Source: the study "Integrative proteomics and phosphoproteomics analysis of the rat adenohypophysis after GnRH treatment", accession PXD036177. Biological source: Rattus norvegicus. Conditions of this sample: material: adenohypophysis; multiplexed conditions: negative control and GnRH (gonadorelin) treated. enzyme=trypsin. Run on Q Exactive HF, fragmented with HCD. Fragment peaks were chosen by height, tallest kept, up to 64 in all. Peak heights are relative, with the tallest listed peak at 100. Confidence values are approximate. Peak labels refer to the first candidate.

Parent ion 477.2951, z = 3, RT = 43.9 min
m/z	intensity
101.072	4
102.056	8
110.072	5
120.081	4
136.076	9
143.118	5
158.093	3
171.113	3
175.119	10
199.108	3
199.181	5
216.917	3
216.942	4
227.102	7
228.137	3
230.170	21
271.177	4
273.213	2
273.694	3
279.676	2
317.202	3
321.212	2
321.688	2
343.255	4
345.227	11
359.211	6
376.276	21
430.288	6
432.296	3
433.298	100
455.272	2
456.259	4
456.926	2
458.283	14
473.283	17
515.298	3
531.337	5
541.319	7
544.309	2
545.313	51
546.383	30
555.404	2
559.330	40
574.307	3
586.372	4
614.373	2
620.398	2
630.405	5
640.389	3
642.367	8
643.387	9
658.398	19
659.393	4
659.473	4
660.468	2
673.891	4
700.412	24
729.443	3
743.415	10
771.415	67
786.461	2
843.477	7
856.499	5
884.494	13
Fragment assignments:
mz,ion
376.276,y1 +K[+229.1629]
433.298,y2 +G
546.383,y3 +L
273.694,y3(2+)
659.473,y4 +L
317.202,b1 +[+229.1629]-S
430.288,b2 +I
545.313,b3 +D
642.367,b4 +P
771.415,b5 +E
884.494,b6 +L
614.373,a4
743.415,a5
856.499,a6
143.118,int LG-28
171.113,int LG
199.108,int PE-28
227.102,int PE
102.056,imm(E)
230.170,cleaved tag
Leading candidate: [+229.1629]-SIDPELLGK[+229.1629]
ID confidence: secure
Precursor error: +2.9 ppm; Bond coverage: 8 of 8; Organism: Rattus norvegicus
Probably co-isolated: [+229.1629]-LDTVAGGLQGLR (3+), giving y1 175.119, y3 345.227, b2 458.283, y4 473.283, b3 559.330, y5 586.372, y6 643.387, b4 658.398, y7 700.412, b6 786.461, b7 843.477